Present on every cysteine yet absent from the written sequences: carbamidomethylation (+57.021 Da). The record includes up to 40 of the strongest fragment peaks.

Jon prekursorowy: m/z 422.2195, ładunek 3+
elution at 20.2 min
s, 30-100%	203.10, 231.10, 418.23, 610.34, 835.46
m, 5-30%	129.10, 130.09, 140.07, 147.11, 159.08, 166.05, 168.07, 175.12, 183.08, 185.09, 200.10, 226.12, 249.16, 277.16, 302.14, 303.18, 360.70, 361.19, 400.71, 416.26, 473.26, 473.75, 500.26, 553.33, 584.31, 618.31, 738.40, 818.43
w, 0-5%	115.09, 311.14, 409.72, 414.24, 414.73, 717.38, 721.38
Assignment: TEAQPQGHLQR
Est. probability: 99%
Error: +3.7 ppm
Share of listed intensity explained: 70%
Protein: Class A basic helix-loop-helix protein 15 (BHLHA15, Q7RTS1)
Taxon: Homo sapiens
Precursor neutral mass: 1263.637 Da
Order not fixed by the main ion series: T1-E2
Interpreted peaks:
418.23,y(7)²⁺
835.46,y(7)
203.10,a(2)
610.34,y(5)
231.10,b(2)
473.75,y(8)-NH3²⁺
200.10,internal AQ
738.40,y(6)
226.12,internal QP
416.26,y(3)
175.12,y(1)
303.18,y(2)
553.33,y(4)
361.19,y(6)-NH3²⁺
818.43,y(7)-NH3
302.14,b(3)
409.72,y(7)-NH3²⁺
721.38,y(6)-NH3

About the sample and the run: This sample is of Homo sapiens origin. Fragmented using HCD.